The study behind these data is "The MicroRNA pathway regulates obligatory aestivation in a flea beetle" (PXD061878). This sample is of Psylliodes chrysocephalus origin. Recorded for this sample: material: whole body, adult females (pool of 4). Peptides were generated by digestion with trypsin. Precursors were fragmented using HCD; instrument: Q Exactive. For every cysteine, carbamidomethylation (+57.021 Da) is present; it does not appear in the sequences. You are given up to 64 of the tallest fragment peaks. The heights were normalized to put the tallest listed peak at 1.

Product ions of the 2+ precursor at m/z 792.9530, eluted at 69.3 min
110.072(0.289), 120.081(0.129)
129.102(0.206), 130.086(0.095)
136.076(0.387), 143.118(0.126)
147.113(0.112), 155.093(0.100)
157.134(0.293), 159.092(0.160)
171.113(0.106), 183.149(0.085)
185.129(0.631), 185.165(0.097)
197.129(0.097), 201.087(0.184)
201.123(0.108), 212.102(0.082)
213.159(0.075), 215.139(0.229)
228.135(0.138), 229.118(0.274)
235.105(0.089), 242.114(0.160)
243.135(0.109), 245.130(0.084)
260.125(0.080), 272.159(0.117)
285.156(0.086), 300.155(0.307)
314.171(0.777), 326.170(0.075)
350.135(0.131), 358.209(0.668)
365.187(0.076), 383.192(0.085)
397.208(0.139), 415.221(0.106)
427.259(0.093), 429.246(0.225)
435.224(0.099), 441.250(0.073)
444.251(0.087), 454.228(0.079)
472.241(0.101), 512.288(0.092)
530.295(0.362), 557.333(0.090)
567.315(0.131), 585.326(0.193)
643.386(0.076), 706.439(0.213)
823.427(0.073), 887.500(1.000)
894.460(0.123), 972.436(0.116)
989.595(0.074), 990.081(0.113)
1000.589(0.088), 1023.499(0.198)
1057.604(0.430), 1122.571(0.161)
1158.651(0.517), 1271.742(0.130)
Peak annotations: 147.113 y1 +K | 358.209 y3 +PN | 429.246 y4 +A | 530.295 y5 +T | 643.386 y6 +I | 887.500 y8 +PF | 444.251 y8^2+ | 1000.589 y9 +L | 1057.604 y10 +G | 1158.651 y11 +T | 1271.742 y12 +L | 185.129 b2 +IA | 314.171 b3 +E | 427.259 b4 +L | 585.326 b6 +TG | 129.102 y1-H2O | 130.086 y1-NH3 | 512.288 y5-H2O | 567.315 b6-H2O | 157.134 a2 | 557.333 a6 | 143.118 int GL-CO | 171.113 int GL | 197.129 int LT-H2O | 201.087 int AE | 212.102 int PN | 215.139 int LT | 243.135 int EL | 245.130 int PF | 272.159 int LTG | 415.221 int AELT | 120.081 imm F
Possible identities:
#1 IAELTGLPFITAPNK (firm, 99%)
Modified residues: none | Mass error: -0.5 ppm | Explained intensity: 64% | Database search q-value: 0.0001 | From protein: fumarate hydratase (PSYICH_LOCUS5614, A0A9P0GC51) | Residues: 289-303 | Taxon: Psylliodes chrysocephalus | Precursor neutral mass: 1583.891 Da